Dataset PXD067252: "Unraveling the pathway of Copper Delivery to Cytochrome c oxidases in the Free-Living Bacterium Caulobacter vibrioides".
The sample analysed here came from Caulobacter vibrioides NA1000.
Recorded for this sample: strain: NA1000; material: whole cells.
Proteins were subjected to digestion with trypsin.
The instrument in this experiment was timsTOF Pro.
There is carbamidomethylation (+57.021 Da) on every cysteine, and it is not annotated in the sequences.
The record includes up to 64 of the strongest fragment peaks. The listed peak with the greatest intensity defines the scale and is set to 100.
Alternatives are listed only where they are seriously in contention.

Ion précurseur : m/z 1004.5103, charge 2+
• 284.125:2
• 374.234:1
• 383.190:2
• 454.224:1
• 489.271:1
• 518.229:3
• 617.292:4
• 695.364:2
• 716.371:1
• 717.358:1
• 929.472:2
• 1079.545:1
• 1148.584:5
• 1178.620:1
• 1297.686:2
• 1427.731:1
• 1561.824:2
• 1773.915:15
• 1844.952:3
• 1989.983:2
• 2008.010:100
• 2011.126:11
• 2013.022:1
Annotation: {"374.234": "y3", "489.271": "y4", "1079.545": "y9", "1178.620": "y10", "1561.824": "y14", "1773.915": "y16", "1844.952": "y17", "518.229": "b5", "617.292": "b6", "716.371": "b7", "929.472": "b9", "2008.010": "parent", "284.125": "internal APD", "383.190": "internal PDAV"}
ID: YAPDAVVNVTEGFRDQVK (very strong, 99%)
Modifications: none
Elemental formula: C89H138N24O29
Error: -0.1 ppm
Bond coverage: 10 of 17
Organism: Caulobacter vibrioides
Measured neutral mass: 2007.006 Da
Cleavage: one end was not made by the enzyme
Order not fixed by the main ion series: P3-D4, T10-R14, Q16-K18